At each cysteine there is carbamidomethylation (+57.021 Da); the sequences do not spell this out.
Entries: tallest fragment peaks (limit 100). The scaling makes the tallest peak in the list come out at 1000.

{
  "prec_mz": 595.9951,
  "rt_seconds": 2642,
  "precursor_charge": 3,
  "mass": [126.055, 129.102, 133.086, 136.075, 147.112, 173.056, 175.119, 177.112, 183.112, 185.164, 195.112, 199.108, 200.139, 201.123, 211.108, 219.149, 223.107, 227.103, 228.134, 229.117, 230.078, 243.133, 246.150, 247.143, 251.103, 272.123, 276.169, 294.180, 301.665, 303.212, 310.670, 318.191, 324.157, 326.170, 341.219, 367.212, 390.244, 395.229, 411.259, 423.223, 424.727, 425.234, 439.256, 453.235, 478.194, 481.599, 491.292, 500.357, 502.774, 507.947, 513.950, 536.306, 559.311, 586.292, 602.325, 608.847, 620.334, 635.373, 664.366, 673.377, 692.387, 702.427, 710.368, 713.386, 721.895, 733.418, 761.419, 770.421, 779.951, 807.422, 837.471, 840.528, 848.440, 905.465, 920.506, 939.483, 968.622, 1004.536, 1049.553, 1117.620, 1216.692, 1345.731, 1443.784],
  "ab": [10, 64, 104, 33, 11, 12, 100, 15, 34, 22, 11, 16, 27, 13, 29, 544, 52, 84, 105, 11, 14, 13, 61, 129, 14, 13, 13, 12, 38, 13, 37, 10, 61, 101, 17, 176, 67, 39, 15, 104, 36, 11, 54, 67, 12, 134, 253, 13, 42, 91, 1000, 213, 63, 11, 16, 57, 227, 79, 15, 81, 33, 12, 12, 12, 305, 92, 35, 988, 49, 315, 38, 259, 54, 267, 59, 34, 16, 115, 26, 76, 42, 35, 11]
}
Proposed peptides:
#1 FVPPEVLVGDLETSKR: 99%
Calculated monoisotopic mass: 1784.9672 Da
Mass error: -2.1 ppm
Explained intensity: 78%
Bond coverage: 14 of 15
From protein: Glucosidase II subunit alpha (NEZAVI_LOCUS6375, A0A9P0H6F1)
Position in protein: 106-121
Taxon: Nezara viridula
Measured neutral mass: 1784.963 Da
Stretches of unproven order: F1-V2
Fragment assignments: y14+++ at 513.950; y14++ at 770.421; a2+ at 219.149; y13++ at 721.895; y8+ at 905.465; y4+ at 491.292; y5+ at 620.334; int. PPEVL at 536.306; y6++ at 367.212; y13+++ at 481.599; b2+ at 247.143; y9+ at 1004.536; int. VPPE at 423.223; int. PEV at 326.170; y1+ at 175.119; y6+ at 733.418; int. PE at 227.103; int. PPEVLV at 635.373; y10+ at 1117.620; y8++ at 453.235; y3+ at 390.244; y10++ at 559.311; int. PPE at 324.157; y4++ at 246.150; y11++ at 608.847; int. PEVL at 439.256; y7+ at 848.440; y11+ at 1216.692; y9++ at 502.774; y5-H2O++ at 301.665; y5++ at 310.670; y7++ at 424.727; y14-H2O++ at 761.419; y12+ at 1345.731; int. EV-H2O at 211.108; y5-H2O+ at 602.325; int. PE-CO at 199.108; y12-H2O++ at 664.366; y2+ at 303.212; int. LE at 243.133; int. EV-CO at 201.123; int. VGD at 272.123; int. GD at 173.056; y13-NH3++ at 713.386; int. VPP at 294.180; int. PP at 195.112; int. EV at 229.117

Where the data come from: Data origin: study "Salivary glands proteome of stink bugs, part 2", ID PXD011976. The sample under study is from Nezara viridula. The sample: material: salivary glands; sex and stage: mature female; extract: soluble protein extract, trypsin digest. The digesting enzyme was trypsin. Acquisition was done on Q Exactive Plus.